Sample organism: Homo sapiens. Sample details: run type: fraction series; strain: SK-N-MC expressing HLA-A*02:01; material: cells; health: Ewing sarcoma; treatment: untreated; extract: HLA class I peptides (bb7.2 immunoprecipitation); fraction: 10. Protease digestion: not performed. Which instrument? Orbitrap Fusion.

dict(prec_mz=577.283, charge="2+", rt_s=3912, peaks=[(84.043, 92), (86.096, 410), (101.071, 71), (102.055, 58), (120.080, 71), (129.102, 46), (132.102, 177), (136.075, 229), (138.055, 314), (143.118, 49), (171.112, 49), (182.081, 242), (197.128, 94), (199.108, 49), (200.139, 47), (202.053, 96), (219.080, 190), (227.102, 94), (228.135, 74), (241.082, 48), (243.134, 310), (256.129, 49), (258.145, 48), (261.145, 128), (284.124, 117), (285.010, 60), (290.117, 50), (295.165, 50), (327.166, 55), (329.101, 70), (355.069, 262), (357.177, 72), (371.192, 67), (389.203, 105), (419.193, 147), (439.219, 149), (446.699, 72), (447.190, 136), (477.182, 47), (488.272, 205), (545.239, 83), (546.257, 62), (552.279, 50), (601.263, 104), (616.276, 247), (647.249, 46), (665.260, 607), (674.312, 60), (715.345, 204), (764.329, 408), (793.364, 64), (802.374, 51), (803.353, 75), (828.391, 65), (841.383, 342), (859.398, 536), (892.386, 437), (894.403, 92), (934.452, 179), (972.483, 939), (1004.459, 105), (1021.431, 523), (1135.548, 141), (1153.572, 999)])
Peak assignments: 182.081 (y(1) +Y), 295.165 (y(2) +L), 439.219 (y(4) +SG), 219.080 (b(2) +AM[Oxidation]), 290.117 (b(3) +A), 545.239 (b(6) +PAS), 616.276 (b(7) +A), 715.345 (b(8) +V), 802.374 (b(9) +S), 859.398 (b(10) +G), 972.483 (b(11) +L), 552.279 (b(7)-CH4SO), 841.383 (b(10)-H2O), 256.129 (internal-PAS), 258.145 (internal-SAV), 327.166 (internal-APAS), 86.096 (Imm-L/I), 136.075 (Imm-Y)
Best match: AM[Oxidation]APASAVSGLY
P(correct): 99%
Formula: C50H80N12O17S; Calculated mass: 1152.5485 Da; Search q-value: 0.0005; Neutral mass: 1152.551 Da; Residues whose order the peaks leave open: A1-M2, P4-S6